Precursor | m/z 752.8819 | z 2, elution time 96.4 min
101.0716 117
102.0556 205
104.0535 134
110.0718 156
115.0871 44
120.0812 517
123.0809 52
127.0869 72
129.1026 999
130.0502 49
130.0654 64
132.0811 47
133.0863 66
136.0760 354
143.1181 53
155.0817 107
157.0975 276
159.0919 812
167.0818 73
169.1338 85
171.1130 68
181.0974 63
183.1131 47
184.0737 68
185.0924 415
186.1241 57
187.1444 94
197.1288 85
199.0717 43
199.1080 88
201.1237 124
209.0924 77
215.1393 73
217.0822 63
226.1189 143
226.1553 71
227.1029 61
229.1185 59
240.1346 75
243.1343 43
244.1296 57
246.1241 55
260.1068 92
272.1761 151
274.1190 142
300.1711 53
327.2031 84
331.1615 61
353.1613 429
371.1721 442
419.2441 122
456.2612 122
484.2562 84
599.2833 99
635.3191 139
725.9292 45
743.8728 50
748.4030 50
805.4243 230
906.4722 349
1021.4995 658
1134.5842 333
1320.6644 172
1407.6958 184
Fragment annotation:
419.24,y3
635.32,y5
748.40,y6
805.42,y7
906.47,y8
1021.50,y9
1134.58,y10
1320.66,y11
1407.70,y12
185.09,b2
371.17,b3
484.26,b4
599.28,b5
167.08,b2-H2O
353.16,b3-H2O
157.10,a2
456.26,a4
743.87,precursor-H2O++
143.12,internal GL-CO
171.11,internal GL
183.11,internal LS-H2O
199.07,internal DT-H2O
201.12,internal LS
217.08,internal DT
229.12,internal ID
246.12,internal SW-CO
272.18,internal WI-CO
274.12,internal SW
300.17,internal WI
102.06,imm. E
104.05,imm. M
159.09,imm. W
Putative IDs:
  PSWIDTGLSEMRL - 99%
Mods: none; Chemical formula: C66H105N17O21S; Mass error: +6.7 ppm; Backbone bonds with an ion: 9 of 12; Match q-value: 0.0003; Protein match: Alpha-crystallin B chain (Cryab, P23927)

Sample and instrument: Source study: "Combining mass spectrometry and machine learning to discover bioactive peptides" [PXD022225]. Sampled organism(s): Mus musculus. Experimental condition: material: brain; strain: C57BL/KS; genotype: Lepr db/+; health: lean control; time: age 15 weeks. The spectra come from peptides that were not subjected to protease digestion. Fragmentation used: HCD.